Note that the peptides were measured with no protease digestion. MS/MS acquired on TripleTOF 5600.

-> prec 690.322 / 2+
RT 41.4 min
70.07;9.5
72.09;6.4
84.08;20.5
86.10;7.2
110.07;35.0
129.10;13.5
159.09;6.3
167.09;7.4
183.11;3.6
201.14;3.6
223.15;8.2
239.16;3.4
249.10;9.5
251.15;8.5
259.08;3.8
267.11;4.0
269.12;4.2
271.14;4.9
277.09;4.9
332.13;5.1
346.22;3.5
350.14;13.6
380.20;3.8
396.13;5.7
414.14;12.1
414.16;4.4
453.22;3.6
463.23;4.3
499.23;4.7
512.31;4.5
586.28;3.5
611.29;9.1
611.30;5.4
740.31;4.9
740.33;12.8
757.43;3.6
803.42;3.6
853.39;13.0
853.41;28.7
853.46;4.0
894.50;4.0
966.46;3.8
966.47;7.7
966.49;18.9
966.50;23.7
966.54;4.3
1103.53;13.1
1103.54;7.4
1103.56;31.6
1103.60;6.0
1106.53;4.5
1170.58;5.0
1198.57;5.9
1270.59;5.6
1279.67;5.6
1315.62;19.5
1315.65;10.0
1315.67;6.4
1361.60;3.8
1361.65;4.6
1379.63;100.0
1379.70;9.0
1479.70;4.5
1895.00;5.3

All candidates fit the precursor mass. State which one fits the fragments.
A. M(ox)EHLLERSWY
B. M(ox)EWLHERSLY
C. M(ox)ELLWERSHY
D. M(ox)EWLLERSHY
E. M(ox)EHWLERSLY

A (M(ox)EHLLERSWY). Count of matched b and y ions: 9 for A, 3 for B, 3 for C, 3 for D and 5 for E.

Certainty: 0.99
What each peak is: 86.10 [Imm-L/I] | 110.07 [Imm-H] | 159.09 [Imm-W] | 249.10 [a2] | 259.08 [b2-H2O] | 277.09 [b2] | 350.14 [y2-H2O] | 396.13 [b3-H2O] | 414.14 [b3] | 463.23 [b7++] | 512.31 [internal-LLER] | 611.29 [y4] | 740.33 [y5] | 853.41 [y6] | 966.50 [y7] | 1103.56 [y8] | 1198.57 [b9] | 1379.63 [precursor]